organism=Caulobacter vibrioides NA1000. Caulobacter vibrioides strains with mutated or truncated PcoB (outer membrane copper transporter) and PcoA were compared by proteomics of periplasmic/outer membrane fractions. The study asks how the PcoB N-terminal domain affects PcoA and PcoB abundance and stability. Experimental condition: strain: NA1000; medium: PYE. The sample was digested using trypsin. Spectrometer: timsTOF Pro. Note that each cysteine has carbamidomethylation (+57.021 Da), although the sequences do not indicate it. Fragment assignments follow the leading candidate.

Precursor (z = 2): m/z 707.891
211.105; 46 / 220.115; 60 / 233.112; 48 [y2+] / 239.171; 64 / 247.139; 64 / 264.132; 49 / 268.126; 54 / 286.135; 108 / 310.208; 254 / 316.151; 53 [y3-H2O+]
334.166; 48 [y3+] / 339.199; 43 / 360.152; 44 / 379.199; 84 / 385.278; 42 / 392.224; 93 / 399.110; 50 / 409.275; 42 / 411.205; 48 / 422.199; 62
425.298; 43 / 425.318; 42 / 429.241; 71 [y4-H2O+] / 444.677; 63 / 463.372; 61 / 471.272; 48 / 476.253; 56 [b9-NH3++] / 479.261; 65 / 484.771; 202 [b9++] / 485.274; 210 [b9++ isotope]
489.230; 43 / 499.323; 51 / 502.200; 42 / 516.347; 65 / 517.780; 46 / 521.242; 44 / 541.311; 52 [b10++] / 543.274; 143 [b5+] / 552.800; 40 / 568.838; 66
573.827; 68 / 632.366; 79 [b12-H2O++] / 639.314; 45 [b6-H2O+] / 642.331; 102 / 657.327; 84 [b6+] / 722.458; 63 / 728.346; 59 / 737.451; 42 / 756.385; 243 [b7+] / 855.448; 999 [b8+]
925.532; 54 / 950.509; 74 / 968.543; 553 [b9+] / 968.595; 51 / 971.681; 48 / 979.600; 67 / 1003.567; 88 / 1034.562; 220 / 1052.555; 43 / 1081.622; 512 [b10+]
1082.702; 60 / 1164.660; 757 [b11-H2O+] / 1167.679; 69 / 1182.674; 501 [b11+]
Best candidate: DADKLNVVLITVD (prob. 99%)
Share of listed intensity explained: 61%
Cleavages seen: 7 of 12
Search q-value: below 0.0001
Taxon: Caulobacter vibrioides
Precursor neutral mass: 1413.767 Da
Stretches of unproven order: D1-L5, V12-D13